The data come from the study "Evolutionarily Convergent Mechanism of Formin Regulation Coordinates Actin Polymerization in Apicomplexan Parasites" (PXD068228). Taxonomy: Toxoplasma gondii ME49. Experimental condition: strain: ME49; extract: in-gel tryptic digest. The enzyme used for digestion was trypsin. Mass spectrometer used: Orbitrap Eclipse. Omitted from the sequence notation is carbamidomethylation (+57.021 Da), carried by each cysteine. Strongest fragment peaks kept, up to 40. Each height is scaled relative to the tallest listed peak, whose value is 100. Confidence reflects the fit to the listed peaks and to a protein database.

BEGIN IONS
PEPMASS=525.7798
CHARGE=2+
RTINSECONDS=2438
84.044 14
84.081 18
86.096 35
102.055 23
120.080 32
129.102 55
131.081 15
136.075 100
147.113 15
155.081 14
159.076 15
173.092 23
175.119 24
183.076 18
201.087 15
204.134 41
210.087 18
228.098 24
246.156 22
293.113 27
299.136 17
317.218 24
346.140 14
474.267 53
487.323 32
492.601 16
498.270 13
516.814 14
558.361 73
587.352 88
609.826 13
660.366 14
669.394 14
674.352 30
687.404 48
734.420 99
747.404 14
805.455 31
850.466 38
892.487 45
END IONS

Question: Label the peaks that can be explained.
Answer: y1+ +R = 175.119, y2+ +A = 246.156, y4+ +VE = 474.267, y5+ +I = 587.352, y6+ +F = 734.420, y7+ +A = 805.455, y8+ +S = 892.487, b2+ +AS = 159.076, b3-H2O+ = 228.098, b4-H2O+ = 299.136, a2+ = 131.081, internal EA-CO = 173.092, internal EA-H2O = 183.076, internal EA = 201.087, imm E-H2O = 84.044, imm L/I = 86.096, imm E = 102.055, imm F = 120.080

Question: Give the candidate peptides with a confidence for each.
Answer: ASSAFIVEAR
Certainty: 0.90

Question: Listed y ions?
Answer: y1, y2, y4, y5, y6, y7 and y8.

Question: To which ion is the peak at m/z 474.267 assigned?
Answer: The ion observed at m/z 474.267 is y4+. It represents the last 4 residues (VEAR), charge 1+.

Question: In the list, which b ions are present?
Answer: b2.